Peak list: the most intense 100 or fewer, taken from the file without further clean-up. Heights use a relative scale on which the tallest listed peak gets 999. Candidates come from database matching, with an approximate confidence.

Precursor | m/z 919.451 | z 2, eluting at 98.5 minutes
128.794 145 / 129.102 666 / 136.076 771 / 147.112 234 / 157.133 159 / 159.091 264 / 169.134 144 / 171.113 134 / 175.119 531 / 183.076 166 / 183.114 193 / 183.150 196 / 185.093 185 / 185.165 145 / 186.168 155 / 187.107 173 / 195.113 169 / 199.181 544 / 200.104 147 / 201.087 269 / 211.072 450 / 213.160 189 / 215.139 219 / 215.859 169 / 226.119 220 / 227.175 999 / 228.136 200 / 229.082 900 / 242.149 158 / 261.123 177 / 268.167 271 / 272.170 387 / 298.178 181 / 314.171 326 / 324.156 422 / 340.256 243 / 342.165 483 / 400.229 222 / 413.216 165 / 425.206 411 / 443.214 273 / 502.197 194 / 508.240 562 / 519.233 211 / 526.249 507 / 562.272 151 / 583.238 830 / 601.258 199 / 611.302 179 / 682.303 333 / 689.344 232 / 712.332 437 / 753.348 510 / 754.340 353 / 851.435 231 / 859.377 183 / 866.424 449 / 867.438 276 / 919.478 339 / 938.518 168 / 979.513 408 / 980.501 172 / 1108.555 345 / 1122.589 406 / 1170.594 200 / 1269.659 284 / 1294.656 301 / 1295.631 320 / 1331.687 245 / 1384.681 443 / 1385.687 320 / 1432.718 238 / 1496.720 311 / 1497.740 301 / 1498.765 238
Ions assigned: 147.112 -> y1 +K | 583.238 -> y5 | 682.303 -> y6 +V | 753.348 -> y7 +A | 866.424 -> y8 +L | 979.513 -> y9 +I | 1108.555 -> y10 +E | 1294.656 -> y11 +W | 1496.720 -> y13 +TT | 229.082 -> b2 +(+26)-DS | 342.165 -> b3 +I | 443.214 -> b4 +T | 859.377 -> b7 +TWE | 129.102 -> y1-H2O | 1331.687 -> y12-CH4SO | 689.344 -> y12-H2O++ | 211.072 -> b2-H2O | 324.156 -> b3-H2O | 425.206 -> b4-H2O | 526.249 -> b5-H2O | 712.332 -> b6-H2O | 201.087 -> a2 | 314.171 -> a3 | 159.091 -> imm W
Call: (+26)-DSITTWEILAVSM(ox)SDK (high)
Calculated mass: 1836.8815 Da | Intensity explained: 42% | Bonds covered: 11 of 15 | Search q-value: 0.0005 | Source protein: Complement C3 (C3, P01024) | Protein positions: 797-812 | Residues whose order the peaks leave open: D1-S2, S12-D15

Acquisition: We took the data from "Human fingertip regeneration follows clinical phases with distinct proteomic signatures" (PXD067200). In terms of species, the sample is from Homo sapiens. Recorded for this sample: material: wound fluid; clinical group: fingertip amputation wound; treatment: silicone finger cap. Digestion enzyme: trypsin. Run on Q Exactive HF.